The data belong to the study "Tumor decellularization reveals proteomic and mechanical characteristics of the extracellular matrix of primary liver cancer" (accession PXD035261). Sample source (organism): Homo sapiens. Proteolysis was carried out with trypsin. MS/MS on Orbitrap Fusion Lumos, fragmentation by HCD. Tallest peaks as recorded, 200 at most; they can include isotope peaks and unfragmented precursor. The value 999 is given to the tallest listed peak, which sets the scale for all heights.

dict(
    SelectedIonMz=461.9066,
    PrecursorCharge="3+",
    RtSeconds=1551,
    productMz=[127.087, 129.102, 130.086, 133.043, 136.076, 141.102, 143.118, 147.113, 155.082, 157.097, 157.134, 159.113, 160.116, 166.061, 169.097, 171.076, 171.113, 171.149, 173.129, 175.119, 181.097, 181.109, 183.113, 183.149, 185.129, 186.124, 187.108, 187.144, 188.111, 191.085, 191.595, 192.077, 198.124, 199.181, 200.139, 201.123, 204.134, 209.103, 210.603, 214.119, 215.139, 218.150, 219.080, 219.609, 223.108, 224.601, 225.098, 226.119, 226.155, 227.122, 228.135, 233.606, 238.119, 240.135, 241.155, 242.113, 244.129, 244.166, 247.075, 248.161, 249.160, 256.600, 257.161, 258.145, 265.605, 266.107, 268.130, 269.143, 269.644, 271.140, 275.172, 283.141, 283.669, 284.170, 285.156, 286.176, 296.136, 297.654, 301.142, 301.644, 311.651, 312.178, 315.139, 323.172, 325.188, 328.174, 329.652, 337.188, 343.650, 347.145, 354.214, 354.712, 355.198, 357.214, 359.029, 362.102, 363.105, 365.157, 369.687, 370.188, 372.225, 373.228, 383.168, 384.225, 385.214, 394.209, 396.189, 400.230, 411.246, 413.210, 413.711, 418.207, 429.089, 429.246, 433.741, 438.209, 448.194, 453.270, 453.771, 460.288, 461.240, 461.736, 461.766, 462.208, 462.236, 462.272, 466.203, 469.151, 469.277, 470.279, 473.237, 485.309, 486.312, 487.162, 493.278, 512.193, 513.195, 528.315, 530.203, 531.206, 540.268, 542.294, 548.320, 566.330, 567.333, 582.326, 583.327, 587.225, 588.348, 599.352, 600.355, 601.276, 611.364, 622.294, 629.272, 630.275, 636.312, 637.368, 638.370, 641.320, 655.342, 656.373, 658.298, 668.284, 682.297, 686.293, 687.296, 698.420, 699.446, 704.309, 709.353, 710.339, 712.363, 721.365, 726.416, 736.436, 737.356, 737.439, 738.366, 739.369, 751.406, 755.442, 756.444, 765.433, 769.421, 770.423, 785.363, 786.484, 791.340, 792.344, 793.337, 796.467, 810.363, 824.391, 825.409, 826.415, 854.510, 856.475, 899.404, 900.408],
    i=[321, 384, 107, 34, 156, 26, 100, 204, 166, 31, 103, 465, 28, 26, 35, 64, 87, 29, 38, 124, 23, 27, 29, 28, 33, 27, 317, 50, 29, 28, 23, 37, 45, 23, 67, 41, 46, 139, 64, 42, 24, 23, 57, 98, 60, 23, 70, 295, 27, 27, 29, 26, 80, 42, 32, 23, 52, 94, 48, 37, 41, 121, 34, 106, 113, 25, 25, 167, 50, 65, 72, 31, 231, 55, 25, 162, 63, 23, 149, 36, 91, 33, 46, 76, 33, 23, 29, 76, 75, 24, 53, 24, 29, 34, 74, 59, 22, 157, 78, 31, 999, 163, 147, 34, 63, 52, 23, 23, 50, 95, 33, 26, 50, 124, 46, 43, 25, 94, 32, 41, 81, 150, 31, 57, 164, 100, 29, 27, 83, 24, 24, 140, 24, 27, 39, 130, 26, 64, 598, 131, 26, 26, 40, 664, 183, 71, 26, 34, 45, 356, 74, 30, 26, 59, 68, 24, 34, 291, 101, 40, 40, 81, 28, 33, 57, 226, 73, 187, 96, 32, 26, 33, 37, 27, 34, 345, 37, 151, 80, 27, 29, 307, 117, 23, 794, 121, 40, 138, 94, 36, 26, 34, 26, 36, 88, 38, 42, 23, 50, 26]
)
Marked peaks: 129.102 [y1-H2O], 130.086 [y1-NH3], 147.113 [y1], 181.109 [a2], 209.103 [b2], 256.600 [b5-H2O++], 257.161 [y2-H2O], 258.145 [y2-NH3], 265.605 [b5++], 266.107 [b5++ isotope], 271.140 [int GVN], 275.172 [y2], 296.136 [b3], 315.139 [b6++], 325.188 [int NLP], 343.650 [b7++], 354.214 [y3-H2O], 355.198 [y3-NH3], 365.157 [b4-H2O], 372.225 [y3], 373.228 [y3 isotope], 383.168 [b4], 384.225 [int GVNL], 466.203 [b5-CH4SO], 485.309 [y4], 486.312 [y4 isotope], 512.193 [b5-H2O], 513.195 [b5-H2O isotope], 530.203 [b5], 531.206 [b5 isotope], 582.326 [y5-NH3], 583.327 [y5-NH3 isotope], 599.352 [y5], 600.355 [y5 isotope], 601.276 [a6], 622.294 [b7-CH4SO], 629.272 [b6], 630.275 [b6 isotope], 658.298 [a7], 668.284 [b7-H2O], 686.293 [b7], 687.296 [b7 isotope], 698.420 [y6], 721.365 [b8-CH4SO], 755.442 [y7], 756.444 [y7 isotope], 785.363 [b8], 854.510 [y8], 899.404 [b9], 900.408 [b9 isotope]
Peptide call: AHSSM(ox)VGVNLPQK (0.99)
Mods: oxidation on M5
Chemical formula: C58H98N18O19S
Monoisotopic mass: 1382.6976 Da
Mass error: +0.2 ppm
Matched intensity: 35%
Bonds covered: 11 of 12
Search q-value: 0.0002
From protein: Phosphoglycerate kinase 1 (PGK1, P00558)
Position in protein: 172-184
Species: Homo sapiens
Observed mass: 1382.698 Da
Order not shown by the fragments: A1-H2
Apparently also in the isolation window: SVVAPPGAPK (2+, m/z 461.77): 187.108 [b2], 244.166 [y2], 286.176 [b3], 357.214 [b4], 469.277 [y5], 566.330 [y6], 637.368 [y7], 736.436 [y8]